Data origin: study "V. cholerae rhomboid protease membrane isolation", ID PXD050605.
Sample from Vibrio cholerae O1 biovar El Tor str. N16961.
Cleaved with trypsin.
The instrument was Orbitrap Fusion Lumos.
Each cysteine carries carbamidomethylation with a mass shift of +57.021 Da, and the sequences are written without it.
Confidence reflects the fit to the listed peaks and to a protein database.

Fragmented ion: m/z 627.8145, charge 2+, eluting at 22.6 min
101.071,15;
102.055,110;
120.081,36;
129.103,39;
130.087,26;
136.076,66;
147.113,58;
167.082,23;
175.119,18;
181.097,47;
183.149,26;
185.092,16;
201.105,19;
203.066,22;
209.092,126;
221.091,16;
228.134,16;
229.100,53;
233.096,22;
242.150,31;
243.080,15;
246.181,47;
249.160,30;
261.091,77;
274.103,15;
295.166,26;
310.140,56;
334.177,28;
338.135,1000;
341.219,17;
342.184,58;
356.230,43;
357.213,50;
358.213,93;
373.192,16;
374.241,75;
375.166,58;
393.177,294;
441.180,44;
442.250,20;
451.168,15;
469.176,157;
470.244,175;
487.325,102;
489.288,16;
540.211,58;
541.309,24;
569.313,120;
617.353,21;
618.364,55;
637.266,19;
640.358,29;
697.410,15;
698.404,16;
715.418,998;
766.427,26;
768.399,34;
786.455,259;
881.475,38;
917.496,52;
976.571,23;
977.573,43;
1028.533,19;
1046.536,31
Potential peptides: {"(-17.03)-QPEMAPMLQVK": "confident, 99%"}
Chemical formula: C55H91N13O16S2
Theoretical neutral mass: 1253.6148 Da
Intensity explained: 81%
Bonds covered: 9 of 10
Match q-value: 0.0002
Protein match: ATP synthase subunit c (atpE, Q9KNH0)
Location: 41-51
Neutral mass: 1253.614 Da
Marked peaks:
101.071 → immonium Q
102.055 → immonium E
129.103 → y1-H2O
130.087 → y1-NH3
147.113 → y1
181.097 → a2
201.105 → int. PM-CO
209.092 → b2
228.134 → int. QV
229.100 → int. PM
233.096 → int. EM-CO
242.150 → int. LQ
243.080 → int. EM-H2O
246.181 → y2
261.091 → int. EM
310.140 → a3
338.135 → b3
341.219 → int. LQV
342.184 → int. PML
356.230 → y3-H2O
357.213 → y3-NH3
358.213 → y6++
373.192 → int. MLQ
374.241 → y3
441.180 → a4
451.168 → b4-H2O
469.176 → b4
470.244 → int. PMLQ
487.325 → y4
540.211 → b5
569.313 → int. PMLQV
618.364 → y5
637.266 → b6
715.418 → y6
786.455 → y7
917.496 → y8
1028.533 → y9-H2O
1046.536 → y9